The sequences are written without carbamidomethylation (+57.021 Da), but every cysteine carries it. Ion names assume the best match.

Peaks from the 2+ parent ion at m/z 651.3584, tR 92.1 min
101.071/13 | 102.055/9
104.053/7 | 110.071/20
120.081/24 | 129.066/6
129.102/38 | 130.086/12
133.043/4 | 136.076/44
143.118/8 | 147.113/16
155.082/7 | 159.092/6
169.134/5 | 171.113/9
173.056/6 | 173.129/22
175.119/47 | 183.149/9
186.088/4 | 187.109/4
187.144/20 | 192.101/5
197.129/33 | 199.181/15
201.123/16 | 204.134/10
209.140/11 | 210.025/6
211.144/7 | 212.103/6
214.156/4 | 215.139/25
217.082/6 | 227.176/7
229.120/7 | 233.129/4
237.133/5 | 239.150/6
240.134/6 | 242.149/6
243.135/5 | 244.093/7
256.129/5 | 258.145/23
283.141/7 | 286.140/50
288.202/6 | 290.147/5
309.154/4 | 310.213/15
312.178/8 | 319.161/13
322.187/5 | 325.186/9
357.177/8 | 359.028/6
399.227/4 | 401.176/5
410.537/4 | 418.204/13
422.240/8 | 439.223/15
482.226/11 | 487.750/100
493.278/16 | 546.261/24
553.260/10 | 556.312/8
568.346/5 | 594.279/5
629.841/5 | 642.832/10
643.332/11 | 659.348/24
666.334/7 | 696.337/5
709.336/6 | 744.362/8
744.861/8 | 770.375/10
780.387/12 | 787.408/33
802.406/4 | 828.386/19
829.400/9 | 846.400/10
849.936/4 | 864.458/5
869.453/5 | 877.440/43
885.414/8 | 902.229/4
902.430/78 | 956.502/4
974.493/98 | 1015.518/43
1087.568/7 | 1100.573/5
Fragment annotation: y9^2+ 487.750; y9 974.493; imm. Y 136.076; y8 877.440; y1-18 129.102; b2-18 197.129; b2 215.139; a2 187.144; y1 147.113; internal-PPNLA 493.278; b3-18 310.213; y8^2+ 439.223; y3 319.161; y7 780.387; y1-17 130.086; y4 482.226; y5 553.260; internal-PNL 325.186; internal-IPPN 422.240; y10 1087.568; internal-PPN 309.154
Ranked matches: {"LTIPPNLAYGDK": 0.99}
Modified residues: none
Monoisotopic mass: 1300.7027 Da
Error: -0.3 ppm
Share of listed intensity explained: 39%
Cleavages seen: 8 of 11
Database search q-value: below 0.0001
Protein: peptidylprolyl isomerase (DPMN_182444, A0A9D4DE77)
Order not fixed by the main ion series: L1-T2, N6-L7, G10-D11

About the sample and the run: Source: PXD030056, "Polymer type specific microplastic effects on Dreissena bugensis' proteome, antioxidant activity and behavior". The biological source of the sample is Dreissena rostriformis bugensis. Experimental condition: material: digestive gland. The digestion used trypsin. Mass spectrometer: Q Exactive HF-X.